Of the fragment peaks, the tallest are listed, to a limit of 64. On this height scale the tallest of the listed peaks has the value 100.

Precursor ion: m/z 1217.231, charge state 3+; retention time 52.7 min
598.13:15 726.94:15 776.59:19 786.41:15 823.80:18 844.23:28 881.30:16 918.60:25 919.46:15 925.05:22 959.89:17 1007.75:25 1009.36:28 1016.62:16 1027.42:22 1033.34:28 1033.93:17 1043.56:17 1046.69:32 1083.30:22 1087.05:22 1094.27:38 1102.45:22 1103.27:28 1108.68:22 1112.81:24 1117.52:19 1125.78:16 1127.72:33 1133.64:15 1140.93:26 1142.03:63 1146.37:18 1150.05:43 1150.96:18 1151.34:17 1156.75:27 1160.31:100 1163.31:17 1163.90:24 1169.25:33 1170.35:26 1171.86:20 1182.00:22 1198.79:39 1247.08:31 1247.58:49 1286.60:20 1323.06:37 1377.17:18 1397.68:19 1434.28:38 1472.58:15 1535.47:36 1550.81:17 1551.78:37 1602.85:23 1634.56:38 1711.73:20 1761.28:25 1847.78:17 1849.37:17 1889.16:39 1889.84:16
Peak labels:
* 918.60 = y9
* 1550.81 = y15
* 881.30 = y17++ +PI
* 1198.79 = y24++
* 1247.08 = y25++ +P
* 1156.75 = b12
* 1889.16 = b20
* 1016.62 = y10-NH3
* 1146.37 = y23-H2O++
* 919.46 = y9 isotope
Candidates:
  AAQLGAGTLDEEPSTSDASSPIVESTTDGTANEGDVR as its M+1 isotope | 0.60
  AAQLGAGTLDEEPSTSDASSPIVESTTDGTAN[Deamidated]EGDVR | 0.10

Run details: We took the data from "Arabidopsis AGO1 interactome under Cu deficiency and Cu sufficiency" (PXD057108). Sampled organism(s): Arabidopsis thaliana. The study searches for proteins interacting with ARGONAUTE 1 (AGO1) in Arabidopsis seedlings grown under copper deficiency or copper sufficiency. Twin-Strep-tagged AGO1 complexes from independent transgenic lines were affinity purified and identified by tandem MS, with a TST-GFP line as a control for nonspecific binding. Sample details: strain: Col-0; material: seedlings; time: 12 days growth; extract: Strep-Tactin affinity purification of TST-AGO1 complexes. The protein sample was treated with trypsin for digestion. For these measurements the instrument was Orbitrap Fusion and fragmentation was done by CID. MS2 resolution: low (0.5 m/z tolerance).